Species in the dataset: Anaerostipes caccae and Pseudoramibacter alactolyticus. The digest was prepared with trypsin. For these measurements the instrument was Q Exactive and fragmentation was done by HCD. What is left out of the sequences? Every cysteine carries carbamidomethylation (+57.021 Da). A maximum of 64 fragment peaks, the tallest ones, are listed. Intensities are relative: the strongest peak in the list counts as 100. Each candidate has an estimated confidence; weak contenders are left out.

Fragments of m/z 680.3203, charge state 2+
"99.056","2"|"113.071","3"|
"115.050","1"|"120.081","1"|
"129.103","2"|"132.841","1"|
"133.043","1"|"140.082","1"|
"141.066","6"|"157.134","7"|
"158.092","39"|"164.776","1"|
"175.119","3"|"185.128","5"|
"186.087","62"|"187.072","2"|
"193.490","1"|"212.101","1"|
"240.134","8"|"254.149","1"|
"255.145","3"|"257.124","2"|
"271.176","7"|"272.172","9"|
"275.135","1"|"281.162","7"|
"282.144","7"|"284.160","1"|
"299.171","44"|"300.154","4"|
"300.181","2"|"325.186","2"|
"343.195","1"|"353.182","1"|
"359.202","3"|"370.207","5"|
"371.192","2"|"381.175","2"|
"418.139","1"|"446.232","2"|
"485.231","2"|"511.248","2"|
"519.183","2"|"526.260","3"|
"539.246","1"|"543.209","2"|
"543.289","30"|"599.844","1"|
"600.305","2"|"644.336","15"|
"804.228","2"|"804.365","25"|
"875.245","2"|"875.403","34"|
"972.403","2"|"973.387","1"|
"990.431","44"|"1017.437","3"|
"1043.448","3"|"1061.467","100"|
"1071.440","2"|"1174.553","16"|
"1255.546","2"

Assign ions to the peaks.
175.119	y1 +R
272.172	y2 +P
359.202	y3 +S
446.232	y4 +S
543.289	y5 +P
644.336	y6 +T
804.365	y7 +C
875.403	y8 +A
990.431	y9 +D
1061.467	y10 +A
1174.553	y11 +I
186.087	b2 +NA
299.171	b3 +I
370.207	b4 +A
485.231	b5 +D
255.145	y2-NH3
526.260	y5-NH3
1043.448	y10-H2O
281.162	b3-H2O
282.144	b3-NH3
353.182	b4-NH3
539.246	b6-NH3
1071.440	b11-NH3
158.092	a2
271.176	a3
157.134	int(AI-CO)
185.128	int(AI)
187.072	int(AD)
300.154	int(IAD)
371.192	int(AIAD)
418.139	int(ADAC)
133.043	immonium C(cam)

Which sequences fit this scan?
NAIADACTPSSPR
Estimated confidence: 0.99

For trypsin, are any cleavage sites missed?
None.